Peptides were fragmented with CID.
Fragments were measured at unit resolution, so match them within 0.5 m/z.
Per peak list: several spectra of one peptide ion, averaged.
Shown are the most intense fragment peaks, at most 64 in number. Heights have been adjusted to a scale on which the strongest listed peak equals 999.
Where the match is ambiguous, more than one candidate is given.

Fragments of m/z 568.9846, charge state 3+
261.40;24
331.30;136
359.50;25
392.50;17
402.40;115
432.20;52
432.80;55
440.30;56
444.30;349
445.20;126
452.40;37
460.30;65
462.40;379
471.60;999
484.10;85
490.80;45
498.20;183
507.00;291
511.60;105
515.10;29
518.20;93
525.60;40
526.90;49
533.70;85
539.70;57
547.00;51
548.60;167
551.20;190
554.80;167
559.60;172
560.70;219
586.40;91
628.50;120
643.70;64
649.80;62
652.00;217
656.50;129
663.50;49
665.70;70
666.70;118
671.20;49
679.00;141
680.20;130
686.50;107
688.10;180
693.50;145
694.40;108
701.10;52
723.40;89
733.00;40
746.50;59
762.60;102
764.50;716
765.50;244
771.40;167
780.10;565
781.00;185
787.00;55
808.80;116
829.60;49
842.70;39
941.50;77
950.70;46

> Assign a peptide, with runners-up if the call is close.
RVAISGSGNVAQYAALK
Reliability: firm

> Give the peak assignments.
331.30: y(3)
402.40: y(4)
440.30: b(4)
462.40: b(10)-18^2
471.60: b(10)^2
507.00: b(11)^2
518.20: y(10)^2
679.00: b(14)-18^2
688.10: b(14)^2
693.50: y(6)
723.40: b(15)^2
746.50: y(7)-18
764.50: y(7)
765.50: y(7)+i
780.10: b(16)^2
842.70: b(9)
941.50: b(10)

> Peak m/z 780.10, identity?
m/z 780.10: b(16)^2, the first 16 residues (RVAISGSGNVAQYAAL), charge 2+.

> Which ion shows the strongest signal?
m/z 471.60 corresponds to b(10)^2, i.e. the first 10 residues (RVAISGSGNV), charge 2+.